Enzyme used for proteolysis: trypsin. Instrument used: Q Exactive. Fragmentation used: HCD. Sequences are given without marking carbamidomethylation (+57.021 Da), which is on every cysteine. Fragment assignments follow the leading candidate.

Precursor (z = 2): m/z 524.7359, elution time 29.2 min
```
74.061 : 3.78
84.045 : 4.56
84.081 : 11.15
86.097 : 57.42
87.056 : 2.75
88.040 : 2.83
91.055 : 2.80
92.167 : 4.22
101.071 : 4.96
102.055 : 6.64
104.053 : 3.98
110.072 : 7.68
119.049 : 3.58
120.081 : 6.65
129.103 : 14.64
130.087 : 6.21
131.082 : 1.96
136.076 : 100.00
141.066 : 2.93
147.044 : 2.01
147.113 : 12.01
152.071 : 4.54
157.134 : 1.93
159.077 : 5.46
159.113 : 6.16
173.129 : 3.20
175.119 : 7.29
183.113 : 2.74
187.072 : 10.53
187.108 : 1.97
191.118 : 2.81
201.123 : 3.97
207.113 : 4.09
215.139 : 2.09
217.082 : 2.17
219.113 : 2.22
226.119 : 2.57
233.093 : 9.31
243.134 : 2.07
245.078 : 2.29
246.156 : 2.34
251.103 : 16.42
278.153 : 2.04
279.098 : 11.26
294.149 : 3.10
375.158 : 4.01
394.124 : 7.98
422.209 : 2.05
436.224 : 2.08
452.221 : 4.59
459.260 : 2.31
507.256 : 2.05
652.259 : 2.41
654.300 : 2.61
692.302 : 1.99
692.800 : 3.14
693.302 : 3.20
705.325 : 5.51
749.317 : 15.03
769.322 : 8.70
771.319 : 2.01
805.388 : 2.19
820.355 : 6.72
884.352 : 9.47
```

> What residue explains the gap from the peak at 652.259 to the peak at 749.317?
The distance between the peaks is 97.058, which fits the residue mass of proline (P), 97.053.

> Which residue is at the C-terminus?
Lysine (K)

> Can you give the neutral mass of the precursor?
By the relation M = (m/z − 1.00728) × 2, M is 1047.457 Da.

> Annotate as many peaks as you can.
147.113 y1, 422.209 y4, 652.259 y6, 749.317 y7, 375.158 y7^2+, 187.072 b2, 129.103 y1-H2O, 130.087 y1-NH3, 884.352 b9-H2O, 159.077 a2, 84.045 immonium E-H2O, 84.081 immonium K-NH3, 86.097 immonium L/I, 88.040 immonium D, 102.055 immonium E, 104.053 immonium M

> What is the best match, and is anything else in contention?
GEIPDDMGSK [very high]

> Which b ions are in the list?
b2.

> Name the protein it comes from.
Disks large homolog 1 (Dlg1, Q811D0), residues 669 to 678.

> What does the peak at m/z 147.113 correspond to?
mz=147.113; ion=y1; description=the last residue (K), charge 1+

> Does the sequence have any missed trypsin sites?
No site was missed.